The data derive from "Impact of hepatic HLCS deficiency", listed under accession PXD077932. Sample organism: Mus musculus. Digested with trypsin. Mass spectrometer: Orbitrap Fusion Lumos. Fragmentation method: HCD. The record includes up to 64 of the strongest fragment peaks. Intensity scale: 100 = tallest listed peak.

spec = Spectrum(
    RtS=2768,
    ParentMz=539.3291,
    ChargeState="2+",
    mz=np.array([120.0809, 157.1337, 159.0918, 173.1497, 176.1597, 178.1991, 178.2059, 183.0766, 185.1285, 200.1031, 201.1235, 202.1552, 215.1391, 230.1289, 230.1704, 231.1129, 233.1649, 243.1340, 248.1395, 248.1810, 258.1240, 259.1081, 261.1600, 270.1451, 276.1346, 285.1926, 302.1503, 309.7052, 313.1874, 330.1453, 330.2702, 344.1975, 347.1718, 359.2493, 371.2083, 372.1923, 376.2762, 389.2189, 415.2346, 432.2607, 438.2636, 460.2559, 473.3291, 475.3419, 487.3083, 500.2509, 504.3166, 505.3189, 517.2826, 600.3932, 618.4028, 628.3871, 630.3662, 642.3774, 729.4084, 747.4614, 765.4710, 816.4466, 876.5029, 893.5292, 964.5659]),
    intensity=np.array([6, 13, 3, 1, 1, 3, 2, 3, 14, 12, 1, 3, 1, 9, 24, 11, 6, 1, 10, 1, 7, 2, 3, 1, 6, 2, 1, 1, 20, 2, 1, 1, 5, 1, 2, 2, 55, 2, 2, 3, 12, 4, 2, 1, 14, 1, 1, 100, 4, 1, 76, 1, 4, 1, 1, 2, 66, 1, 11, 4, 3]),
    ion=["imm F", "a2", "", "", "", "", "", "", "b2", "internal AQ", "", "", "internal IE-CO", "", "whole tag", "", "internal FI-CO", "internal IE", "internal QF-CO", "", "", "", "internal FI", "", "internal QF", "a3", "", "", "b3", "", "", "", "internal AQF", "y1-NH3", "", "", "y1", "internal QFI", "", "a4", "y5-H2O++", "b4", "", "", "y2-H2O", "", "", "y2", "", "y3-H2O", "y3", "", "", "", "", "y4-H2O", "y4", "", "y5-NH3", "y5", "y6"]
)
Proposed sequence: LAQFIEK[+229.1629] (0.99)
Molecular formula: C48[13C]4H85N10[15N]O13
Calculated mass: 1076.6433 Da
Precursor mass error: +0.3 ppm
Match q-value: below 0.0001
Organism: Mus musculus
Observed mass: 1076.644 Da